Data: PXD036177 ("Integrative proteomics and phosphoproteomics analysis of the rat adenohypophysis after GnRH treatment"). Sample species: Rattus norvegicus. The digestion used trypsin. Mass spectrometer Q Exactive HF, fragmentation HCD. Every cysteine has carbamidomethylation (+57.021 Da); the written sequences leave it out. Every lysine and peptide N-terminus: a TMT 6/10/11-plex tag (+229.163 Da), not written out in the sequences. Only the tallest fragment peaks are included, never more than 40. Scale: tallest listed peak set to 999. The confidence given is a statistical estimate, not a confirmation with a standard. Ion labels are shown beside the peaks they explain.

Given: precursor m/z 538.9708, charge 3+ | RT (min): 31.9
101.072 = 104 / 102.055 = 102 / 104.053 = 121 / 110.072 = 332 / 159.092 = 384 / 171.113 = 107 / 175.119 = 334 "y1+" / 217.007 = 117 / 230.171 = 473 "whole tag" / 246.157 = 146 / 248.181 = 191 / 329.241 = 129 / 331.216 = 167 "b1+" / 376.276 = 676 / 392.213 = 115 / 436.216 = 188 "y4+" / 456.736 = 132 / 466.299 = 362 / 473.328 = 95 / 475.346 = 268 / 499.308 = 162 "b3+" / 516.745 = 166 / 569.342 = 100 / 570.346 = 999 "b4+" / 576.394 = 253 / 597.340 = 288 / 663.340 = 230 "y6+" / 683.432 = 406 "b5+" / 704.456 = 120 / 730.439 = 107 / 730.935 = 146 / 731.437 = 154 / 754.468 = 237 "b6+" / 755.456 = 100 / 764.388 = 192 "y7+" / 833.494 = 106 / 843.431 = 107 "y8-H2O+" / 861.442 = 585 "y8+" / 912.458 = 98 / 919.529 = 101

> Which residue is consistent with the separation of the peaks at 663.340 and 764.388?
They sit 101.048 apart, and that matches threonine (T) (residue mass 101.048).

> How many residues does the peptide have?
14 amino acid residues.

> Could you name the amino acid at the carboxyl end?
Arginine, R.

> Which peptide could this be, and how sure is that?
1. TPAALAPTNLSSSR: 99%

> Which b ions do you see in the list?
b1, b3, b4, b5 and b6.